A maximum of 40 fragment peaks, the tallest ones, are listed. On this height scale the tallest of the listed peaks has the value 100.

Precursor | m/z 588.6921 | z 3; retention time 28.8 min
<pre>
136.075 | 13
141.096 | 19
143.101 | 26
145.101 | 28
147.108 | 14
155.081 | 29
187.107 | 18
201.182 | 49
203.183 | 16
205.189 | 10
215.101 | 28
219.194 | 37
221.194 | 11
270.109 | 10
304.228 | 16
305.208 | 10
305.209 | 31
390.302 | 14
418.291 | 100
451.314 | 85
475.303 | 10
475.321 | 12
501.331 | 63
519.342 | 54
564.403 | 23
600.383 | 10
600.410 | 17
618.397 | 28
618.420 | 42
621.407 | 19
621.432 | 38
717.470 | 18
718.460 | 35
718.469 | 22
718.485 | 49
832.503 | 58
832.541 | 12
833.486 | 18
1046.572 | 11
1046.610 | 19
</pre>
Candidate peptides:
1) [+304.2054]-LTVVDVDPGLK[+304.2054] (confidence 99%)
Chemical formula: C66[13C]14H138N18[15N]2O23 | Theoretical neutral mass: 1763.0654 Da | Mass error: -6.2 ppm | Intensity explained: 61% | Bond coverage: 10 of 10 | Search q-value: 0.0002 | Precursor neutral mass: 1763.054 Da
Marked peaks: 451.314 (y1 +K[+304.2054]), 564.403 (y2 +L), 621.432 (y3 +G), 718.469 (y4 +P), 833.486 (y5 +D), 418.291 (b1 +[+304.2054]-L), 519.342 (b2 +T), 618.420 (b3 +V), 717.470 (b4 +V), 832.503 (b5 +D), 1046.610 (b7 +VD), 501.331 (b2-H2O), 600.410 (b3-H2O), 390.302 (a1), 155.081 (int(PG)), 187.107 (int(VD-CO)), 215.101 (int(VD)), 270.109 (int(DPG)), 305.209 (whole tag)

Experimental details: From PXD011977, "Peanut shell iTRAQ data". The sample comes from Arachis hypogaea. Sample details: run type: fraction series; material: shell; extract: high-pH reversed-phase peptide fraction; itraq channels: mixed treatment conditions. Digestion: trypsin. MS used: TripleTOF 5600.